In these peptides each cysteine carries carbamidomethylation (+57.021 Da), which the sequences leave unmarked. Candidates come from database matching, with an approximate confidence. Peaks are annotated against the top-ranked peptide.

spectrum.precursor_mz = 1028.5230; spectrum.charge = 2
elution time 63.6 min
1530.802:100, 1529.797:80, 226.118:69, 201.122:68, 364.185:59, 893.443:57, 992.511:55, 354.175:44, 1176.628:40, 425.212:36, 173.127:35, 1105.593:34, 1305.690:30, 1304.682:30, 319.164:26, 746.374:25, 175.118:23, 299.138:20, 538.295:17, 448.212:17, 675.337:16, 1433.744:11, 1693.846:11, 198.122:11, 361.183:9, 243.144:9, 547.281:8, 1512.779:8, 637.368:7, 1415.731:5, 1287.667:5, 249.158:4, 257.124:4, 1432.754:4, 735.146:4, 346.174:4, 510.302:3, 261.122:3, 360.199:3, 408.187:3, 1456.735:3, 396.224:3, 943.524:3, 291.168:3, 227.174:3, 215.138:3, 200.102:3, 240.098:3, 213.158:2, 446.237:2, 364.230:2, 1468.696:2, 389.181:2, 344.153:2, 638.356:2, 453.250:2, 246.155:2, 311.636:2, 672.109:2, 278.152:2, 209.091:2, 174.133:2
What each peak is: y1 175.118, y3 361.183, y4 448.212, y5 547.281, y6 675.337, y7 746.374, y8 893.443, y9 992.511, y10 1105.593, y11 1176.628, y12 1304.682, y13 1432.754, y14 1529.797, b2 201.122, b3 364.185, y3-NH3 344.153, y12-NH3 1287.667, y13-NH3 1415.731, y14-NH3 1512.779, b3-H2O 346.174, a2 173.127, internal PQ-CO 198.122, internal QA 200.102, internal IV 213.158, internal PQ 226.118, internal QQ 257.124, internal YP 261.122, internal PQQ 354.175, internal YPQ 389.181, internal PQQA 425.212, internal VFAQ 446.237, internal PQQAI 538.295, internal PQQAIV 637.368, a2 isotope 174.133, y12 isotope 1305.690, y14 isotope 1530.802
Peptide call: SLYYPQQAIVFAQVSGER
Reliability: 99%
Runners-up: none
Elemental formula: C94H142N24O28; Monoisotopic mass: 2055.0425 Da; Precursor error: -5.4 ppm; From protein: MICOS complex subunit MIC26 (APOO, Q9BUR5); Residues: 148-165; Protein's organism: Homo sapiens

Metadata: The biological material was derived from Homo sapiens. Sample details: strain: HEK293; material: NOX4 co-immunoprecipitate from cell lysate; treatment: bait: anti-NOX4 antibody; mixed: NOX4 overexpressing versus control HEK293 cells; fraction: gel slice 02. Fragment ions were generated by HCD.